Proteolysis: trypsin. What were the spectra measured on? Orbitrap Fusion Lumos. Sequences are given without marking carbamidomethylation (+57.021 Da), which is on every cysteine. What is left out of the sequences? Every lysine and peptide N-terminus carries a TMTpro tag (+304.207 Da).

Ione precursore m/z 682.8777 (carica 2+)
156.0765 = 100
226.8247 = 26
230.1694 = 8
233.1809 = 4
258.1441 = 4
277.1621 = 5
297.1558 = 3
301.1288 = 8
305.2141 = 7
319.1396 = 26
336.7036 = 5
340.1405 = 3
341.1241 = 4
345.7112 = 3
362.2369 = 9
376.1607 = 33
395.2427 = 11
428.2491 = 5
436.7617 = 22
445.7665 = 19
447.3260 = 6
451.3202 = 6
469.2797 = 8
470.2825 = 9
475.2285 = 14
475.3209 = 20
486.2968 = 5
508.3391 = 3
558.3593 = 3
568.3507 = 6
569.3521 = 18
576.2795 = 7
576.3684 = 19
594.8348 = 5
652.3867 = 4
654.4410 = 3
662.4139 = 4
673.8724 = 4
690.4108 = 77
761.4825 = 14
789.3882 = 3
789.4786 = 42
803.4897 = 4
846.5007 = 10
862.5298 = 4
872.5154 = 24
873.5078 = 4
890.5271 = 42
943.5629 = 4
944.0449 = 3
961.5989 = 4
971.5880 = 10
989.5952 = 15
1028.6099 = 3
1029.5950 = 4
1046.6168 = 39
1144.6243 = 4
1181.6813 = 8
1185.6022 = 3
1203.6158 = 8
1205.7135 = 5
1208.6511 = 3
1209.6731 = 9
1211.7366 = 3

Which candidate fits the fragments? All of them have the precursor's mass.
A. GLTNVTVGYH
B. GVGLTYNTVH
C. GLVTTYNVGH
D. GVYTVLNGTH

Result: A, GLTNVTVGYH. The b and y ion matches total 15 for A, 3 for B, 4 for C and 3 for D.

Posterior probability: 0.99
Annotation:
y(1): 156.0765
int(TVG): 258.1441
y(2)-18: 301.1288
intact tag: 305.2141
y(2): 319.1396
b(1): 362.2369
y(3): 376.1607
int(LTNV): 428.2491
a(2): 447.3260
y(4): 475.2285
b(2): 475.3209
b(3)-18: 558.3593
y(5): 576.2795
b(3): 576.3684
a(4): 662.4139
precursor-18^2: 673.8724
b(4): 690.4108
a(5): 761.4825
y(7): 789.3882
b(5): 789.4786
a(6): 862.5298
b(6)-18: 872.5154
b(6)-17: 873.5078
b(6): 890.5271
a(7): 961.5989
b(7)-18: 971.5880
b(7): 989.5952
b(8)-18: 1028.6099
b(8)-17: 1029.5950
b(8): 1046.6168
a(9): 1181.6813
b(9): 1209.6731